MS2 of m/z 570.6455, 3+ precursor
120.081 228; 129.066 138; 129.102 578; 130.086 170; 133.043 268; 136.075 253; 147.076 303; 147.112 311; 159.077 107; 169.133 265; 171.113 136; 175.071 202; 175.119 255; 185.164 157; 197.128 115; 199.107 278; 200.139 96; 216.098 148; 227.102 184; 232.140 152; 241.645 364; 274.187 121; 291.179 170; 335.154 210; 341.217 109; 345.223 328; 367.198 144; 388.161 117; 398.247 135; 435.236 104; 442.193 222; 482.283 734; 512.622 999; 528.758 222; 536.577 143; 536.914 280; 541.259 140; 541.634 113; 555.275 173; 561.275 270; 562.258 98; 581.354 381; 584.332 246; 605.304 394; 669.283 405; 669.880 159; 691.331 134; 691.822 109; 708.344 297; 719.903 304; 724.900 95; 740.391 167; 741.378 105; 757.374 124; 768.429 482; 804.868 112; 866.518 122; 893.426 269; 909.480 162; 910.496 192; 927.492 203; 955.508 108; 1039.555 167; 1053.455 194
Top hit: SSPTGIKEDTLVHIGR, 0.99
Mods: none
Bonds covered: 11 of 15
Observed mass: 1708.915 Da
Annotated peaks:
120.081 228 <unknown>; 129.066 138 <unknown>; 129.102 578 <unknown>; 130.086 170 <unknown>; 133.043 268 <unknown>; 136.075 253 <unknown>; 147.076 303 <a2>; 147.112 311 <unknown>; 159.077 107 <unknown>; 169.133 265 <unknown>; 171.113 136 <unknown>; 175.071 202 <b2>; 175.119 255 <y1>; 185.164 157 <unknown>; 197.128 115 <unknown>; 199.107 278 <unknown>; 200.139 96 <unknown>; 216.098 148 <unknown>; 227.102 184 <unknown>; 232.140 152 <y2>; 241.645 364 <y4²⁺>; 274.187 121 <unknown>; 291.179 170 <y5²⁺>; 335.154 210 <unknown>; 341.217 109 <unknown>; 345.223 328 <y3>; 367.198 144 <unknown>; 388.161 117 <unknown>; 398.247 135 <y7²⁺>; 435.236 104 <unknown>; 442.193 222 <unknown>; 482.283 734 <y4>; 512.622 999 <y14³⁺>; 528.758 222 <unknown>; 536.577 143 <unknown>; 536.914 280 <unknown>; 541.259 140 <unknown>; 541.634 113 <y15³⁺>; 555.275 173 <unknown>; 561.275 270 <unknown>; 562.258 98 <unknown>; 581.354 381 <y5>; 584.332 246 <y10²⁺>; 605.304 394 <unknown>; 669.283 405 <unknown>; 669.880 159 <unknown>; 691.331 134 <unknown>; 691.822 109 <unknown>; 708.344 297 <unknown>; 719.903 304 <y13²⁺>; 724.900 95 <unknown>; 740.391 167 <unknown>; 741.378 105 <unknown>; 757.374 124 <unknown>; 768.429 482 <y14²⁺>; 804.868 112 <unknown>; 866.518 122 <unknown>; 893.426 269 <unknown>; 909.480 162 <unknown>; 910.496 192 <unknown>; 927.492 203 <unknown>; 955.508 108 <unknown>; 1039.555 167 <y9>; 1053.455 194 <unknown>
Likely co-fragmented peptide: VPETNIC(+57.02)GQFGHGYK (3+, m/z 569.60): 147.112 = y1, 197.128 = b2, 367.198 = y3, 541.259 = b5, 561.275 = y5, 708.344 = y6, 893.426 = y8, 1053.455 = y9

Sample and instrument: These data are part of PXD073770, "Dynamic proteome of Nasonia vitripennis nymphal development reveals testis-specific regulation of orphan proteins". The material is from Nasonia vitripennis. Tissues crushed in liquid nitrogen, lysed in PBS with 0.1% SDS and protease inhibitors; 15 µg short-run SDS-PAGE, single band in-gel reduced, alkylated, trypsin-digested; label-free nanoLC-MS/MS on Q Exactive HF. Protein cleavage by trypsin. Run on Q Exactive HF.